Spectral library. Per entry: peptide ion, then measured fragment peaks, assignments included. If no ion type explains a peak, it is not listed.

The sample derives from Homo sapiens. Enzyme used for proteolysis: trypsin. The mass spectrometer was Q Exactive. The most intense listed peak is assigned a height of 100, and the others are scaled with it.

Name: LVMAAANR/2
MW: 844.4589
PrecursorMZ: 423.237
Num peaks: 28
104.0533 12 M immonium
112.0876 2 R-NH3 immonium
115.0871 1 AA-CO internal
143.0816 1 AA internal
158.0927 3 y1-NH3
175.0903 7 MA-CO internal
175.1192 10 y1
185.1650 76 a2
186.0881 1 AN internal
203.0851 7 MA internal
203.1214 3 VM-CO internal
213.1599 31 b2
231.1170 1 VM internal
272.1353 6 y2-NH3
274.1226 5 MAA internal
289.1610 2 y2
317.1615 2 y6²⁺
343.1732 4 y3-NH3
344.2016 2 b3
345.1601 1 MAAA internal
360.1994 7 y3
414.2120 2 y4-NH3
431.2365 25 y4
485.2473 2 y5-NH3
502.2735 42 y5
616.2896 5 y6-NH3
633.3142 100 y6
732.3833 10 y7
Chance of being right: 99%

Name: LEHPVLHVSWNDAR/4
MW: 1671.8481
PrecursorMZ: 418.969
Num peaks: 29
110.0716 100 H immonium
158.0922 9 y1-NH3
159.0915 27 W immonium
169.1333 8 PV-CO internal
175.1189 39 y1
197.1285 11 PV internal
215.1389 12 a2
237.1345 6 HV internal
243.1325 7 b2
246.1559 81 y2
249.0980 24 EH-H2O internal
251.1494 9 LH internal
267.1083 27 EH internal
361.1826 28 y3
380.1927 22 b3
413.7318 15 b7²⁺
447.2711 16 HPVL internal
458.1987 7 y4-NH3
475.2252 12 y4
506.7828 6 b9²⁺
546.3381 6 PVLHV internal
633.3690 6 PVLHVS internal
638.8299 8 y11-NH3²⁺
644.2805 8 y5-NH3
661.3060 6 y5
689.3978 12 b6
731.3113 20 y6-NH3
748.3328 13 y6
830.3805 6 y7-NH3
Chance of being right: 99%

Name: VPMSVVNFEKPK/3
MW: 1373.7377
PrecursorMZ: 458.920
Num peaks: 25
102.0552 27 E immonium
104.0531 22 M immonium
120.0810 100 F immonium
129.1023 84 y1-H2O
130.0867 22 y1-NH3
147.1129 38 y1
169.1334 15 a2
197.1284 16 b2
226.1555 13 y2-H2O
244.1657 41 y2
298.1208 13 PMS-H2O internal
316.1321 23 PMS internal
372.2587 13 y3
387.2048 14 a4
397.1901 27 b4-H2O
415.2024 38 b4
425.8975 12 y11³⁺
496.2572 12 b5-H2O
501.3039 19 y4
514.2709 16 b5
648.3720 28 y5
745.3826 12 y6-NH3
762.4193 30 y6
861.4789 17 y7
1047.5750 16 y9
Chance of being right: 99%

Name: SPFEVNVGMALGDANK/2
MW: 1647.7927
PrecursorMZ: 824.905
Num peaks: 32
102.0551 6 E immonium
104.0533 26 M immonium
120.0809 100 F immonium
129.1024 26 y1-H2O
130.0861 7 y1-NH3
147.1127 12 y1
157.0975 38 a2
185.0925 33 b2
217.1330 9 PF-CO internal
244.0918 6 GDA internal
245.1283 9 PF internal
260.1066 22 GMA internal
261.1559 10 y2
277.1185 21 FE internal
332.1590 29 b3
332.1937 11 y3
357.1757 7 ALGD internal
374.1720 28 PFE internal
433.2062 8 a4
447.2214 9 y4
461.2029 63 b4
473.2376 11 PFEV internal
504.2398 31 y5
560.2704 26 b5
617.3253 28 y6
674.3159 8 b6
688.3559 24 y7
773.3839 9 b7
876.4265 76 y9
975.4805 24 y10
1089.5331 51 y11
1317.6262 10 b13
Chance of being right: 99%